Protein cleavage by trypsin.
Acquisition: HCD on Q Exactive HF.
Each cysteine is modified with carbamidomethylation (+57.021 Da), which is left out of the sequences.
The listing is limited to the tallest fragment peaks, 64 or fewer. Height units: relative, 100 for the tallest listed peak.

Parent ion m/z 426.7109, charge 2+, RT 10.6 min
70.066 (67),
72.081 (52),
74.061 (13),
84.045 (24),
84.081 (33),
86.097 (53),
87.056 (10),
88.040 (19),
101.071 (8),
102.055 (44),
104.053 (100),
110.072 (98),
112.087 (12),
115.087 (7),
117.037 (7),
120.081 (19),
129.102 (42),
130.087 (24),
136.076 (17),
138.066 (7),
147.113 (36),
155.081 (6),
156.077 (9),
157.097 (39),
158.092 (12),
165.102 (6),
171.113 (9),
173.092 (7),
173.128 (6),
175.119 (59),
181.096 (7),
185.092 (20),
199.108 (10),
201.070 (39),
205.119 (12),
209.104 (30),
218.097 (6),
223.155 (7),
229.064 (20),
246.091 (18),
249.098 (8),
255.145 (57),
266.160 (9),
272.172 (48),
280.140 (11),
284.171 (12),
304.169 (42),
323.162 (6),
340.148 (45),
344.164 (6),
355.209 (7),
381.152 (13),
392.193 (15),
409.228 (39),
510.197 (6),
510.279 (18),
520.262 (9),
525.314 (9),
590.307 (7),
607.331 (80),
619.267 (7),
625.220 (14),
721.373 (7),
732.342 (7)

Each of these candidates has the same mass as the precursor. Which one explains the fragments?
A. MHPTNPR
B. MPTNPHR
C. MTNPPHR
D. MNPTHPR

D

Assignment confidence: 99%
Fragment matches: 70.066 -> immonium P | 74.061 -> immonium T | 87.056 -> immonium N | 104.053 -> immonium M | 110.072 -> immonium H | 112.087 -> immonium R-NH3 | 158.092 -> y1-NH3 | 171.113 -> PT-CO internal | 175.119 -> y1 | 181.096 -> PT-H2O internal | 199.108 -> PT internal | 218.097 -> a2 | 229.064 -> b2-NH3 | 246.091 -> b2 | 255.145 -> y2-NH3 | 272.172 -> y2 | 304.169 -> y5++ | 409.228 -> y3 | 510.279 -> y4 | 590.307 -> y5-NH3 | 607.331 -> y5 | 721.373 -> y6